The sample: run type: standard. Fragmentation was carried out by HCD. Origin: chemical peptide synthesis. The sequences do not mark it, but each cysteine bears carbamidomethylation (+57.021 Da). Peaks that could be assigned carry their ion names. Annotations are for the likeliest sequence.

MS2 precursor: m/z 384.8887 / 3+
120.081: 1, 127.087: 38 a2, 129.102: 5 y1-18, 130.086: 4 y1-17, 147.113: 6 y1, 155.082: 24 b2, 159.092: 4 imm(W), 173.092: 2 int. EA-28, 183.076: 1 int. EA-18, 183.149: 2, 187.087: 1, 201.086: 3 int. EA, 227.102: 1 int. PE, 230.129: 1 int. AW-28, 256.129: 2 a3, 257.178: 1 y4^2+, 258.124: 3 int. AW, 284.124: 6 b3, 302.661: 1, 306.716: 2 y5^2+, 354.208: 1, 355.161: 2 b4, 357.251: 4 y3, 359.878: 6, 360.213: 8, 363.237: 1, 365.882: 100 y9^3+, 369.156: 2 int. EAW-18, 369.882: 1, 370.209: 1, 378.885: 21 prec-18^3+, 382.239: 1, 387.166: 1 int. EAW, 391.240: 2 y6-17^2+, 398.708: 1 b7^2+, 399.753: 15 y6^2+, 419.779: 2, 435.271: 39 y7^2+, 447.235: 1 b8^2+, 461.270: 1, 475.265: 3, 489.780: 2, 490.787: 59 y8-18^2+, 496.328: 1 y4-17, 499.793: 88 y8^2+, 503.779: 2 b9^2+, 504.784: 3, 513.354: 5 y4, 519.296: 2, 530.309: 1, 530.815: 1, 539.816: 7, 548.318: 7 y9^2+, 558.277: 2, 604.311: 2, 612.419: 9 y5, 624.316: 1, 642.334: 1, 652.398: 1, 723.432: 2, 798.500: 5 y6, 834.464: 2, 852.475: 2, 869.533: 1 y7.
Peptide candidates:
* GPEAWVRPLK: 0.99
Modified residues: none
Molecular formula: C54H85N15O13
Calculated mass: 1151.6451 Da
Share of listed intensity explained: 88%